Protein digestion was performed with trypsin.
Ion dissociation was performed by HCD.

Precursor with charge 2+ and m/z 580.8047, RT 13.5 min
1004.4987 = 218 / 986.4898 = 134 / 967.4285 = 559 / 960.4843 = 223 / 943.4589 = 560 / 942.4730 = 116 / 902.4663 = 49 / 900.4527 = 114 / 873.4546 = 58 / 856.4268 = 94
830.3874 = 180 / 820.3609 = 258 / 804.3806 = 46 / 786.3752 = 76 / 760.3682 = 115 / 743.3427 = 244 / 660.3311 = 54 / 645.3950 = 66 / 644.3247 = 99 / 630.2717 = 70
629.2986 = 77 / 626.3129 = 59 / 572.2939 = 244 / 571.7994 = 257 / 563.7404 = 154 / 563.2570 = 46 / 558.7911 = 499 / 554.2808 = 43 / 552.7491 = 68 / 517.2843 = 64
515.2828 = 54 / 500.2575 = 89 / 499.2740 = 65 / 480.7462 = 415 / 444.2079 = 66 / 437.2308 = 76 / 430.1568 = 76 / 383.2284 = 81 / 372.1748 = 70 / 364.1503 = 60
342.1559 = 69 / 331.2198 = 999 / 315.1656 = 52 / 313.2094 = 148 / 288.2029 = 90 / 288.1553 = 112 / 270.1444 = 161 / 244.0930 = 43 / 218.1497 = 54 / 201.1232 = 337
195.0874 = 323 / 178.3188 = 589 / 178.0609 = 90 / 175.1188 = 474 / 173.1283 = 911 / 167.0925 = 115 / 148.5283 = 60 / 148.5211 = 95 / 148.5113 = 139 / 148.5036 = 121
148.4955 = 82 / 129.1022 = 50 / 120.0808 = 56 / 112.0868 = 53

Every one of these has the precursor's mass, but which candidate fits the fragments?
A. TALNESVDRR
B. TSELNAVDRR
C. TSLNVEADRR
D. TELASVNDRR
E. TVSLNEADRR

E

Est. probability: 99%
Ions assigned:
- R-NH3 immonium, 112.0868
- a2, 173.1283
- y1, 175.1188
- b2, 201.1232
- internal NE, 244.0930
- b3-H2O, 270.1444
- b3, 288.1553
- y2-H2O, 313.2094
- internal SLN, 315.1656
- y2, 331.2198
- y6-NH3++, 372.1748
- b4-H2O, 383.2284
- internal NEAD, 430.1568
- y7++, 437.2308
- internal SLNE, 444.2079
- y8++, 480.7462
- y4-H2O, 499.2740
- y4-NH3, 500.2575
- b5, 515.2828
- y4, 517.2843
- p-H2O++, 571.7994
- p-NH3++, 572.2939
- b6-H2O, 626.3129
- y5-NH3, 629.2986
- b6, 644.3247
- y6-NH3, 743.3427
- y6, 760.3682
- b8, 830.3874
- y7-NH3, 856.4268
- y7, 873.4546
- y8-H2O, 942.4730
- y8-NH3, 943.4589
- y8, 960.4843
- b9, 986.4898